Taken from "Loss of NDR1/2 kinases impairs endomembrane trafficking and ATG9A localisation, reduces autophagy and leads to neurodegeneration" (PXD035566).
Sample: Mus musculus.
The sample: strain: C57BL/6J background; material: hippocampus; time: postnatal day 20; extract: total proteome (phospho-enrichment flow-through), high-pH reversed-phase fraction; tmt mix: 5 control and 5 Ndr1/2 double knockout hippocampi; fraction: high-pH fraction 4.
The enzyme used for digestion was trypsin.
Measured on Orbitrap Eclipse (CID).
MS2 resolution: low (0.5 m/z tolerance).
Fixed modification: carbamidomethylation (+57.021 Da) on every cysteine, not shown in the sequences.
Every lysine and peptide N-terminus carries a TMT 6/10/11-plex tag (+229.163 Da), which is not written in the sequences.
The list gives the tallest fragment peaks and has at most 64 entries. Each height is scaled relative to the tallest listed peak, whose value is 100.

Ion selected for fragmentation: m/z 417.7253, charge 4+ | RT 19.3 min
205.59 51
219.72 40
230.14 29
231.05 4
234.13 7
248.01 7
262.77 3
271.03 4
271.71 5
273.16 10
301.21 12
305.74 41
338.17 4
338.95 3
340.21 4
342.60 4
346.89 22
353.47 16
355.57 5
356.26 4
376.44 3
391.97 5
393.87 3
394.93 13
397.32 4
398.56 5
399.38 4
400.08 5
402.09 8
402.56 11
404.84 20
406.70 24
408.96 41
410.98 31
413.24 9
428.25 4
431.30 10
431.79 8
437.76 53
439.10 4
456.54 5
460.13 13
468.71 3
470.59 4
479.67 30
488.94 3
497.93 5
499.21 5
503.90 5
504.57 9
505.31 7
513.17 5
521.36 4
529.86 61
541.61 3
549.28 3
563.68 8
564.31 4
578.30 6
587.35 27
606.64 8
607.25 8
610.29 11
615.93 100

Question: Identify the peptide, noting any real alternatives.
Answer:
1. AHGDTQHCRK, confident, 99%

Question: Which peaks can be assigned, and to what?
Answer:
ion	m/z
y3++	346.89
y6++	529.86
y7++	587.35
y8++	615.93
y8+++	410.98
b1+	301.21
b2++	219.72
b4+	610.29
b4++	305.74
a1+	273.16
y5++ or b7-H2O++	479.67
parent-H2O++++	413.24

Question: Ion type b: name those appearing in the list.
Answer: b1, b2 and b4.

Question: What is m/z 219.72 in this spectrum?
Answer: That's b2++ at m/z 219.72, in other words the first 2 residues (AH), charge 2+.

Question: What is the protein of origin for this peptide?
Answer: Spliceosome associated factor 3, U4/U6 recycling protein (Sart3, Q9JLI8), residues 521 to 530.

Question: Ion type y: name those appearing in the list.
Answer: y3, y6, y7 and y8.